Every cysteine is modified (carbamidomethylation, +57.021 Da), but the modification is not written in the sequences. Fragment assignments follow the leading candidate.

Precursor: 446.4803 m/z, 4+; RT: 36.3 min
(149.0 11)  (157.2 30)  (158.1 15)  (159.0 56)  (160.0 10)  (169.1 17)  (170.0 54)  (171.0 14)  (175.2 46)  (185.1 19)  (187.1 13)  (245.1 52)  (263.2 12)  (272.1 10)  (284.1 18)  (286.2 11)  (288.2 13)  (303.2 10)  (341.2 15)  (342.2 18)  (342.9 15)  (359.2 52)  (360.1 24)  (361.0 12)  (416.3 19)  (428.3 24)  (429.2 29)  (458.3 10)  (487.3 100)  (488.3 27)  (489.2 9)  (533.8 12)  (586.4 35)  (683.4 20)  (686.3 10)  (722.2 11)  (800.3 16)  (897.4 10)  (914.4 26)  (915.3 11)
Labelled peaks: 303.2: y2 | 416.3: y3 | 487.3: y4 | 586.4: y5 | 683.4: y6 | 342.2: y6^2 | 286.2: y2-NH3 | 284.1: b2-NH3 | 159.0: immonium W | 488.3: y4 isotope
Interpretation: WNNNRNGEDPVAIRK
Confidence: 99%
Bonds covered: 5 of 14; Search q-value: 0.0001; Protein: Succinate dehydrogenase flavoprotein subunit (sdhA, P0AC43); Protein's organism: Escherichia coli; Neutral mass: 1781.892 Da; Order not fixed by the main ion series: W1-D9, R14-K15

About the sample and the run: The sample was prepared from Escherichia coli. Sample conditions: material: cells. enzyme=trypsin. These spectra were measured on Orbitrap Fusion Lumos. Fragments were measured at unit resolution, so match them within 0.5 m/z.